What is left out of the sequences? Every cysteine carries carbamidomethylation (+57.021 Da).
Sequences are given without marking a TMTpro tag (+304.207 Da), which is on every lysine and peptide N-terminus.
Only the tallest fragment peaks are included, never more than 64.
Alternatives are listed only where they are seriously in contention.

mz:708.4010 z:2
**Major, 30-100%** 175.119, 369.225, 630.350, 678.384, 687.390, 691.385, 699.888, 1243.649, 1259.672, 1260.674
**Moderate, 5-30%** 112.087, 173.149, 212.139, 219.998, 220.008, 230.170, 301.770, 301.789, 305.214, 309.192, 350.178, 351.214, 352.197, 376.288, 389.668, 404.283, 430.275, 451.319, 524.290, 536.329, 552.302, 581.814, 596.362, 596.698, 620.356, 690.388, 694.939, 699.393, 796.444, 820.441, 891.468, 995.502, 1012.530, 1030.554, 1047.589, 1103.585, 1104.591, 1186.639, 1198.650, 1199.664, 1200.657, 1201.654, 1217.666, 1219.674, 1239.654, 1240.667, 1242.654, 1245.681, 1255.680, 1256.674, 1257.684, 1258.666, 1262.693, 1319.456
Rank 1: VSEAEARPPR
ID confidence: very strong
Matched intensity: 41%; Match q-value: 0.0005; Measured neutral mass: 1414.787 Da
Peak identities: immonium R-NH3 at 112.087; y1 at 175.119; cleaved tag at 305.214; y3-H2O at 351.214; y3-NH3 at 352.197; y3 at 369.225; a1 at 376.288; b1 at 404.283; b7++ at 524.290; y5 at 596.362; b3 at 620.356; b4 at 691.385; parent-H2O++ at 699.393; parent-NH3++ at 699.888; y7 at 796.444; b5 at 820.441; b6 at 891.468; y9-NH3 at 995.502; y9 at 1012.530; b7-NH3 at 1030.554; b7 at 1047.589

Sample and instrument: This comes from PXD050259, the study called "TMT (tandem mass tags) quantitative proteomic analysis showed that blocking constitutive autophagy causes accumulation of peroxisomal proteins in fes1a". Source species: Arabidopsis thaliana. Protease: trypsin. Fragmentation was carried out by HCD, with Q Exactive HF as the instrument.